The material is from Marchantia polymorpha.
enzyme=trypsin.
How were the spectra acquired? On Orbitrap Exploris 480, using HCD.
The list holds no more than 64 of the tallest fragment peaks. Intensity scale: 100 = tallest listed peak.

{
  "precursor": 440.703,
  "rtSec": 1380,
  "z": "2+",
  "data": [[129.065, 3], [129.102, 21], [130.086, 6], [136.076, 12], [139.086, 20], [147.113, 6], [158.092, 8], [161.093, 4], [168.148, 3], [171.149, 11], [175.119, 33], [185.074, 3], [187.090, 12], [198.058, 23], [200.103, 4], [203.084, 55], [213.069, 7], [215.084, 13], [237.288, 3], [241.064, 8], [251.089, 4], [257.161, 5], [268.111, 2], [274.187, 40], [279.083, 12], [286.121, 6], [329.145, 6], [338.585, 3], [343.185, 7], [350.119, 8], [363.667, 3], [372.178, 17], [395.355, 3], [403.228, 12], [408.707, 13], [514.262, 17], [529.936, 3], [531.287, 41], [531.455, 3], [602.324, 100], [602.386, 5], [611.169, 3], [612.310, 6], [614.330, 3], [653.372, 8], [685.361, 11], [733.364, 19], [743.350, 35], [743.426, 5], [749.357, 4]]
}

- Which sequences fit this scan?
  {"M[+15.9949]MAQEVR": "probable, 85%", "MM[+15.9949]AQEVR": "unlikely, 15%"}
The fragments leave the site open.

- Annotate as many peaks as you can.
  158.092,y1-NH3
175.119,y1
200.103,int(AQ)
203.084,int(MA)
215.084,b2-CH4SO
251.089,a2
257.161,y2-NH3
274.187,y2
279.083,b2
286.121,b3-CH4SO
329.145,int(AQE)
350.119,b3
403.228,y3
408.707,precursor-CH4SO++
514.262,y4-NH3
531.287,y4
602.324,y5
733.364,y6